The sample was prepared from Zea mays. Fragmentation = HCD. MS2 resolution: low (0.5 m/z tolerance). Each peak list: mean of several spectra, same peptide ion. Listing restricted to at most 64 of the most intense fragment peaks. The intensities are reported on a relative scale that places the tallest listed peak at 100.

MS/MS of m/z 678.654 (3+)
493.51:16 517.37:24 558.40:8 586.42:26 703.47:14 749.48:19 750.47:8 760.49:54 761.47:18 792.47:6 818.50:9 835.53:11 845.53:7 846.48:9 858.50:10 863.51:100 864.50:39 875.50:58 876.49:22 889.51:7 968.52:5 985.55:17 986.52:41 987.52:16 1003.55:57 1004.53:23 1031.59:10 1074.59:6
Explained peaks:
517.37,y4
703.47,y5
760.49,y6
875.50,y7
1003.55,y8
1074.59,y9
749.48,b6
863.51,b7
1031.59,b9
858.50,y7-NH3
985.55,y8-H2O
986.52,y8-NH3
493.51,y8-H2O++
845.53,b7-H2O
846.48,b7-NH3
558.40,a5
835.53,a7
586.42,b5 or y10++
761.47,y6 13C
864.50,b7 13C
876.49,y7 13C
987.52,y8-NH3 13C
1004.53,y8 13C
Rank 1: ATYHLYNPAQN(+0.98)GWDLNR
How sure: 98%
Calculated mass: 2032.9391 Da
Cleavages seen: 8 of 16